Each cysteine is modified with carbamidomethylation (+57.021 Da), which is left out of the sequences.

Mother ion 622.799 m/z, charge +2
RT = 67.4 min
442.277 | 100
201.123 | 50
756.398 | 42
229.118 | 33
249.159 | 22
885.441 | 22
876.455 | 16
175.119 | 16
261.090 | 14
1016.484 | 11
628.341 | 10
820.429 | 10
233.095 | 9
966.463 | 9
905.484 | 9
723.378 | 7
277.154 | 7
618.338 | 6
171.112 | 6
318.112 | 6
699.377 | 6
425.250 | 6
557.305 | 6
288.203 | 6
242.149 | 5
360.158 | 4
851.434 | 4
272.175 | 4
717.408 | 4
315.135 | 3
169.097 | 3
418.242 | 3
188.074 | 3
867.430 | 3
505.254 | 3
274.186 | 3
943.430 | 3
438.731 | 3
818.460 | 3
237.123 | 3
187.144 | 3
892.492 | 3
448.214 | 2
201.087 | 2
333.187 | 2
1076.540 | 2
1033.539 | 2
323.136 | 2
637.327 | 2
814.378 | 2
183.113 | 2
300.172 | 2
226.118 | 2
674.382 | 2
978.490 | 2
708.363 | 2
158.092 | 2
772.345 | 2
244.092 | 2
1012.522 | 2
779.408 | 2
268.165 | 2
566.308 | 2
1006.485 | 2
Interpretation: DIMEGAADPAVR
ID confidence: very strong, 99%
Runners-up: nothing close
PTMs: none
Molecular formula: C51H85N15O19S
From protein: DNA polymerase I (polA, Q5LLS7)
Species: Ruegeria pomeroyi
Observed mass: 1243.583 Da
Order not fixed by the main ion series: D1-I2, P9-A10
Identified fragments: 175.12 (y1); 274.19 (y2); 442.28 (y4); 557.31 (y5); 628.34 (y6); 699.38 (y7); 756.40 (y8); 885.44 (y9); 1016.48 (y10); 229.12 (b2); 360.16 (b3); 158.09 (y1-NH3); 425.25 (y4-NH3); 867.43 (y9-H2O); 201.12 (a2); 169.10 (internal PA); 171.11 (internal AV); 233.10 (internal ME-CO); 261.09 (internal ME); 268.17 (internal PAV); 318.11 (internal MEG)

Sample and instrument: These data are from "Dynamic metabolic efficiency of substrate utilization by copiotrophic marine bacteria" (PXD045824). The study's record names Alteromonas macleodii and Ruegeria pomeroyi DSS-3. Experimental condition: strain: DSS-3; material: cells; medium: acetate. Protease: trypsin. Instrument for these spectra: Orbitrap Fusion.